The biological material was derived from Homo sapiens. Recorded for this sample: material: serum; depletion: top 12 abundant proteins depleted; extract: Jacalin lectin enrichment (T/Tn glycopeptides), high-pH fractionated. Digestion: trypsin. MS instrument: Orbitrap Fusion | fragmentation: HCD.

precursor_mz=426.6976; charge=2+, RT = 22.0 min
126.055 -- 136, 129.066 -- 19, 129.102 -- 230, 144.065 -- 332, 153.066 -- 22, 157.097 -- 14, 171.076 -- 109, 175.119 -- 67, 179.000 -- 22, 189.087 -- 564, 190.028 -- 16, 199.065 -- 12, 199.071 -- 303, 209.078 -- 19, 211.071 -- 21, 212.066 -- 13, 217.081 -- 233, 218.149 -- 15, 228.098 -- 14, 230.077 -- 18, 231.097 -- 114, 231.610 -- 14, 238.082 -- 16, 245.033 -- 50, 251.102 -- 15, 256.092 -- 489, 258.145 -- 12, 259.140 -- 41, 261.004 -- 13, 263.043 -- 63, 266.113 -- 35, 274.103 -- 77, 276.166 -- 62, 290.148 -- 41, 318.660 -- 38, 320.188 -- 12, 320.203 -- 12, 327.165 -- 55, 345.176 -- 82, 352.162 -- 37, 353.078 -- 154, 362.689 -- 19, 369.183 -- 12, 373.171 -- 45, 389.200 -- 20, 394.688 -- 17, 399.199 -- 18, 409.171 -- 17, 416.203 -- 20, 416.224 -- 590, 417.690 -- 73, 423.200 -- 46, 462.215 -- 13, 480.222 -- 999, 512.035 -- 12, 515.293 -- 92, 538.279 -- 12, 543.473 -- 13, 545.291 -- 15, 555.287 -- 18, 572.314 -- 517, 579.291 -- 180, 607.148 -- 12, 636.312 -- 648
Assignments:
* 175.119 = y1
* 276.166 = y2
* 423.200 = y3
* 480.222 = y4
* 579.291 = y5
* 290.148 = y5^2
* 636.312 = y6
* 318.660 = y6^2
* 369.183 = y7^2
* 217.081 = b2
* 274.103 = b3
* 373.171 = b4
* 259.140 = y2-NH3
* 416.224 = y4-CH4SO
* 462.215 = y4-H2O
* 231.610 = y4-H2O^2
* 515.293 = y5-CH4SO
* 572.314 = y6-CH4SO
* 199.071 = b2-H2O
* 256.092 = b3-H2O
* 189.087 = a2
* 345.176 = a4
* 417.690 = precursor-H2O^2
* 129.102 = GV-CO internal
* 157.097 = GV internal
* 258.145 = TGV internal
Plausible peptides:
* DTGVGM(ox)TR (confidence 0.99)
Modifications: oxidation on M6
Chemical formula: C32H57N11O14S
Precursor mass error: -0.1 ppm
Explained intensity: 78%
Bond coverage: 7 of 7
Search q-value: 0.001
From protein: Endoplasmin (HSP90B1, P14625)
Position in protein: 149-156
Taxon: Homo sapiens
Order not fixed by the main ion series: none